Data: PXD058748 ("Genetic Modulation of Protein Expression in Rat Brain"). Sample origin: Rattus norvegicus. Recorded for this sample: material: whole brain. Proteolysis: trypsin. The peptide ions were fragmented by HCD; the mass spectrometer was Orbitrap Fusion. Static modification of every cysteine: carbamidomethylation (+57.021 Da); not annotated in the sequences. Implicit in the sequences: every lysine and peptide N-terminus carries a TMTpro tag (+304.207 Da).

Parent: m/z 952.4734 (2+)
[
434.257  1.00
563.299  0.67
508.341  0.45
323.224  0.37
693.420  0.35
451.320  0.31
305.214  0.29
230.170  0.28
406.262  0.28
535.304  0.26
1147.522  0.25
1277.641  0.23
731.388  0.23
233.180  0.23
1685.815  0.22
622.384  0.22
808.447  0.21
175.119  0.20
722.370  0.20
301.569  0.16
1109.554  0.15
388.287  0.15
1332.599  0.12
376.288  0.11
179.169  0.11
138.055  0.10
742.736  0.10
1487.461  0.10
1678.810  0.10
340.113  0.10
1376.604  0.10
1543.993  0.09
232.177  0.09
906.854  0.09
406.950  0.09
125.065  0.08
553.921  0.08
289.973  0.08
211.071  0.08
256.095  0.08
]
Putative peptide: EEPAM[Oxidation]SMDANGK (likely) or EEPAMSM[Oxidation]DANGK (long shot)
Same sequence; the site is what is uncertain.
Protein match: Coatomer subunit beta' (Copb2, O35142)
Location: 302-313
Taxon: Rattus norvegicus
Precursor neutral mass: 1902.932 Da
Identified fragments (top candidate): [(451.320, "y1"), (508.341, "y2"), (622.384, "y3"), (693.420, "y4"), (808.447, "y5"), (434.257, "b1"), (563.299, "b2"), (731.388, "b4"), (1109.554, "y8-64"), (1277.641, "y10-64"), (1147.522, "b8-64"), (1332.599, "b10-64"), (406.262, "a1"), (535.304, "a2"), (305.214, "cleaved tag")]